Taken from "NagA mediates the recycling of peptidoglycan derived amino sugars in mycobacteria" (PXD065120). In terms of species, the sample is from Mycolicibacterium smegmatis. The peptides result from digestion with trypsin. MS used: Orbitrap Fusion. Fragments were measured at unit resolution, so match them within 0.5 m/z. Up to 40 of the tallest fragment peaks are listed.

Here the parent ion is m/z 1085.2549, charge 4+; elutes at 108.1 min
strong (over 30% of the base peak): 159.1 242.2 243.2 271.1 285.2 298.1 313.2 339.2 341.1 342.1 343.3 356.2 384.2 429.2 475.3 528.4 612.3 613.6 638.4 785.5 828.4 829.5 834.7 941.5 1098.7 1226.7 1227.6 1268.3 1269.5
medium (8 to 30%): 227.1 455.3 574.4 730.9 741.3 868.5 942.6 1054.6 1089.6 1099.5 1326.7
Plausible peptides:
- AGIAAAEYAQNHNFVDMPENPAEMVVGWVGDILSEHGNER: 0.90
Modifications: none | Calculated mass: 4336.9906 Da | Error: -0.0 ppm | Share of listed intensity explained: 48% | Bonds covered: 13 of 39 | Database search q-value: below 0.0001 | Taxon: Mycolicibacterium smegmatis | Measured neutral mass: 4336.990 Da
Assignments: 475.3 is y4 | 612.3 is y5 | 741.3 is y6 | 828.4 is y7 | 941.5 is y8 | 1054.6 is y9 | 1226.7 is y11 | 834.7 is y15++ | 1268.3 is y23++ | 242.2 is b3 | 313.2 is b4 | 384.2 is b5 | 455.3 is b6 | 159.1 is imm. W | 829.5 is y7 isotope | 942.6 is y8 isotope | 1227.6 is y11 isotope